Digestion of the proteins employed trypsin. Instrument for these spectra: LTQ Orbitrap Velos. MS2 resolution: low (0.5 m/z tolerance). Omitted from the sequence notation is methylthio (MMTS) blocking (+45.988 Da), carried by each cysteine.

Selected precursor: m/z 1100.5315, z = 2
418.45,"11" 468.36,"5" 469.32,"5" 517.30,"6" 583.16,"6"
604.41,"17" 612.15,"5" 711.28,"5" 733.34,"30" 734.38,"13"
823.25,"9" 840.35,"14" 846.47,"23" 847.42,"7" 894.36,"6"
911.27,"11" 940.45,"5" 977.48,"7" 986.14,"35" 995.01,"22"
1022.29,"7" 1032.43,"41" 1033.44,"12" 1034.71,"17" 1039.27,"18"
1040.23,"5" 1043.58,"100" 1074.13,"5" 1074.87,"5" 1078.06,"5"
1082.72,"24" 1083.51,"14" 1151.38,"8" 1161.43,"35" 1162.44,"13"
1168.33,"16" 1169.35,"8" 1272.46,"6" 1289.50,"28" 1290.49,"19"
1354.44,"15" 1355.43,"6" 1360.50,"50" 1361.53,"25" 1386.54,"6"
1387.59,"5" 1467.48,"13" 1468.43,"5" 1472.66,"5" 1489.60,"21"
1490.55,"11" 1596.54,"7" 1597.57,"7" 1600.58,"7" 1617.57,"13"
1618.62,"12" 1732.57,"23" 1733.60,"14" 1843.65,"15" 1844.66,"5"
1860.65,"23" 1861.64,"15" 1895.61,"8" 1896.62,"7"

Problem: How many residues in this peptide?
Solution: Residues: 19.

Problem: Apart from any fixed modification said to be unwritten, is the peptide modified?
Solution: Nope.

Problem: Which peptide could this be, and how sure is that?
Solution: NPQQDQEAQEWIESVLGTK (99%)

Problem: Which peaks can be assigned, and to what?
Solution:
* 517.30 = y5
* 604.41 = y6
* 733.34 = y7
* 846.47 = y8
* 1032.43 = y9
* 1161.43 = y10
* 1289.50 = y11
* 1360.50 = y12
* 1489.60 = y13
* 1617.57 = y14
* 1732.57 = y15
* 1860.65 = y16
* 995.01 = y17²⁺
* 1043.58 = y18²⁺
* 583.16 = b5
* 711.28 = b6
* 840.35 = b7
* 911.27 = b8
* 1039.27 = b9
* 1168.33 = b10
* 1354.44 = b11
* 1467.48 = b12
* 1596.54 = b13
* 1895.61 = b16
* 1272.46 = y11-NH3
* 1472.66 = y13-NH3
* 1600.58 = y14-NH3
* 1843.65 = y16-NH3
* 986.14 = y17-H2O²⁺
* 823.25 = b7-NH3
* 894.36 = b8-NH3
* 1022.29 = b9-NH3
* 1151.38 = b10-NH3
* 734.38 = y7+i
* 847.42 = y8+i
* 1033.44 = y9+i
* 1040.23 = b9+i
* 1162.44 = y10+i
* 1169.35 = b10+i
* 1290.49 = y11+i
* 1355.43 = b11+i
* 1361.53 = y12+i
* 1468.43 = b12+i
* 1490.55 = y13+i
* 1597.57 = b13+i
* 1618.62 = y14+i
* 1733.60 = y15+i
* 1844.66 = y16-NH3+i
* 1861.64 = y16+i
* 1896.62 = b16+i

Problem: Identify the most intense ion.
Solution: The peak at m/z 1043.58 is y18²⁺: the last 18 residues (PQQDQEAQEWIESVLGTK), charge 2+.

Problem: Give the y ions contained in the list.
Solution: y5, y6, y7, y8, y9, y10, y11, y12, y13, y14, y15, y16, y17 and y18.